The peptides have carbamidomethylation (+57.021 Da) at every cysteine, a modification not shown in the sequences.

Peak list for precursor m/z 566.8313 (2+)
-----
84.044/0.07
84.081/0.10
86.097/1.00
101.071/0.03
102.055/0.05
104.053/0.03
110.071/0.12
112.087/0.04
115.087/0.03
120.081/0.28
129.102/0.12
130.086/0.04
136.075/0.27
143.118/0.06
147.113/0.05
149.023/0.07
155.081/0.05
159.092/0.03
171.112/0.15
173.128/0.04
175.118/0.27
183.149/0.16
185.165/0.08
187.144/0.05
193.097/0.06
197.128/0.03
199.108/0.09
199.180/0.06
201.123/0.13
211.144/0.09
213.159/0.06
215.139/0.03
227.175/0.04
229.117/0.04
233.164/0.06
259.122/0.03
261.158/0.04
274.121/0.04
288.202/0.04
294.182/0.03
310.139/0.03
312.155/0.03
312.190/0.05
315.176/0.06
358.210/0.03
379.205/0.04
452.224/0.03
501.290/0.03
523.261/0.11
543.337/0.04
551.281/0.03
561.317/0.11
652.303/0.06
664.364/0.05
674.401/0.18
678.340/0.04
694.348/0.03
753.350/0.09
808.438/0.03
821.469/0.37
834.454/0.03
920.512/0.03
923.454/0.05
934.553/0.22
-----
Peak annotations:
y1 175.118
y2 288.202
y4 561.317
y5 674.401
y6 821.469
y7 934.553
b2 199.108
b3 312.190
b3-H2O 294.182
a2 171.112
PL-CO internal 183.149
LL-CO internal 199.180
PL internal 211.144
LL internal 227.175
LF-CO internal 233.164
LF internal 261.158
IC internal 274.121
PLF internal 358.210
L/I immonium 86.097
R-NH3 immonium 112.087
F immonium 120.081
Peptide call: TPLFICLLR
Posterior probability: 99%
Elemental formula: C53H89N13O12S | Calculated monoisotopic mass: 1131.6474 Da | Mass error: +0.5 ppm | Explained intensity: 57% | Bonds covered: 6 of 8 | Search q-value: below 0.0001 | Residues whose order the peaks leave open: T1-P2, C6-L7
Looks chimeric with: LGPPDAILGITEAYNR [z=3] - y3 452.224, y4 523.261, b6 551.281, y5 652.303, b7 664.364, y6 753.350, y8 923.454

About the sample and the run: Material from Schistosoma mansoni was analysed. Experimental condition: material: male head; time: adult, 45 days after mouse infection; sex: male. The protein sample was treated with trypsin for digestion.